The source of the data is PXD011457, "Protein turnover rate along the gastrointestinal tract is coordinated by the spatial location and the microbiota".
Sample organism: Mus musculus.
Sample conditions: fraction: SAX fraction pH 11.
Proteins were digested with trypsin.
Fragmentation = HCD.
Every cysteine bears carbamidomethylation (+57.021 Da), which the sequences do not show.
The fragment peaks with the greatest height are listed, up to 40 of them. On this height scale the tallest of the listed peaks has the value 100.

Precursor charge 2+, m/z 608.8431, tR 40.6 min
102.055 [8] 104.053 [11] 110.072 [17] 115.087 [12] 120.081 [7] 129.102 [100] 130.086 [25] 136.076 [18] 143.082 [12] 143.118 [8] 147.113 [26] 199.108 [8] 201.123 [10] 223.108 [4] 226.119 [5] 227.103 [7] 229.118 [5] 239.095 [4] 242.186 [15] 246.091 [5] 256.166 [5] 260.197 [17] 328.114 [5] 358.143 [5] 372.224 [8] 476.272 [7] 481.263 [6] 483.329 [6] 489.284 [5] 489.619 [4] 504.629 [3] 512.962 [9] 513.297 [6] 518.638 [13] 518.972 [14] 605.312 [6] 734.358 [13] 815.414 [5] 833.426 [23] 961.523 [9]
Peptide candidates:
1. AALKVEESELK, probability 99%
PTMs: none
Monoisotopic mass: 1215.6711 Da
Precursor error: +0.5 ppm
Matched intensity: 62%
Bonds covered: 8 of 10
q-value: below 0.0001
Protein match: Ferroportin (Slc40a1, Q9JHI9)
Location: 237-247
Organism: Mus musculus
Stretches of unproven order: S8-E9
Fragment ions: 102.055 immonium E; 115.087 a2+; 129.102 y1-H2O+; 130.086 y1-NH3+; 143.082 b2+; 147.113 y1+; 242.186 y2-H2O+; 256.166 b3+; 260.197 y2+; 476.272 y4+; 481.263 y8++; 483.329 b5+; 605.312 y5+; 734.358 y6+; 815.414 y7-H2O+; 833.426 y7+; 961.523 y8+